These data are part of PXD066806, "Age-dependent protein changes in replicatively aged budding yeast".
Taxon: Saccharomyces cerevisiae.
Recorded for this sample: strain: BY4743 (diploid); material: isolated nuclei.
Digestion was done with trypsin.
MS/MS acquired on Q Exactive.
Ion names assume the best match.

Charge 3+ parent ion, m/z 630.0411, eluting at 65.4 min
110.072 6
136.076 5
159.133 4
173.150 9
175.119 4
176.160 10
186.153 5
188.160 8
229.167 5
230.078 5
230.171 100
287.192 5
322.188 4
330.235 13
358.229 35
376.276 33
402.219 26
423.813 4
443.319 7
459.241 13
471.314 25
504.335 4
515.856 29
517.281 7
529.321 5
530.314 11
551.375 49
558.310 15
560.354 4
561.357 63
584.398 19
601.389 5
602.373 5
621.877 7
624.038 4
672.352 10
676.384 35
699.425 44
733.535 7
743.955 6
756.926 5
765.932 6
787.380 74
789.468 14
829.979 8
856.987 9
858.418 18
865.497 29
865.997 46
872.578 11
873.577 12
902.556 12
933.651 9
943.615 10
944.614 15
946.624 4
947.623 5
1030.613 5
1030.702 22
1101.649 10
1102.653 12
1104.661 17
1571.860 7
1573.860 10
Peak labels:
y1 376.276
y2 733.535
y3^2 423.813
y4 933.651
y5 1030.702
y5^2 515.856
y6^2 551.375
y10^2 743.955
b1 287.192
b2 402.219
b3 459.241
b4 558.310
b5 672.352
b6 787.380
b7 858.418
b11^2 756.926
a4 530.314
parent-H2O^3 624.038
tag ion 230.171
Putative peptide: [+229.1629]-GDGVNDAPSLK[+229.1629]K[+229.1629], secure, 99%
Modified residues: a TMT 6/10/11-plex tag on the N-terminus, a TMT 6/10/11-plex tag on K11 and a TMT 6/10/11-plex tag on K12 | Calculated monoisotopic mass: 1887.1034 Da | Precursor mass error: -1.0 ppm | Share of listed intensity explained: 43% | Backbone bonds with an ion: 11 of 11 | Cleavage: one end was not made by the enzyme